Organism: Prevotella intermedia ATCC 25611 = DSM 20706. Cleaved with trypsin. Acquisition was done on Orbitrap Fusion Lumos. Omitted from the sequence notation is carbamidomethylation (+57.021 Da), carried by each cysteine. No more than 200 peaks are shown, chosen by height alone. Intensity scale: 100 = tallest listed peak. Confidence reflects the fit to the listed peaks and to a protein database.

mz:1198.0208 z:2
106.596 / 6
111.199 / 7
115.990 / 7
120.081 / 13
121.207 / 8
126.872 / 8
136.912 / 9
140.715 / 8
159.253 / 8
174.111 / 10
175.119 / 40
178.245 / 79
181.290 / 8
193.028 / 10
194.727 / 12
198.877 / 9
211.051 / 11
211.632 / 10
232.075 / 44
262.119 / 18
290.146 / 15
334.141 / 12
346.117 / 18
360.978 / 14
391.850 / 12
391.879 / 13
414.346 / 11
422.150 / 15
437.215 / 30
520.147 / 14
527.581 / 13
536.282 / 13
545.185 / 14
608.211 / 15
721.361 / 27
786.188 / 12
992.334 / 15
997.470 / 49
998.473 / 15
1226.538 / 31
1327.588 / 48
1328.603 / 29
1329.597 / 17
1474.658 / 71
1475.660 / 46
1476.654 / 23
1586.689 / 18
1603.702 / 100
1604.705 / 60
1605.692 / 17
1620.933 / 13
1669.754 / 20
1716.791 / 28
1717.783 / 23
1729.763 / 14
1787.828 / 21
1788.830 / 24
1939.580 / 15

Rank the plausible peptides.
{"ACNFDAIEFTNDFENAVFDR": 0.99}

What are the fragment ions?
imm F at 120.081, y1 at 175.119, b2 at 232.075, int. NF at 262.119, y2 at 290.146, int. FDA at 334.141, b3 at 346.117, int. CNF at 422.150, y3 at 437.215, y4 at 536.282, b5 at 608.211, y6 at 721.361, y8 at 997.470, y8 isotope at 998.473, y10 at 1226.538, y11 at 1327.588, y11 isotope at 1328.603, y11 2nd isotope at 1329.597, y12 at 1474.658, y12 isotope at 1475.660, y12 2nd isotope at 1476.654, y13 at 1603.702, y13 isotope at 1604.705, y14 at 1716.791, y14 isotope at 1717.783, y15 at 1787.828, y15 isotope at 1788.830

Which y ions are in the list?
y1, y2, y3, y4, y6, y8, y10, y11, y12, y13, y14 and y15.

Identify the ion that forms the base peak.
m/z 1603.702 corresponds to y13, i.e. the last 13 residues (EFTNDFENAVFDR), charge 1+.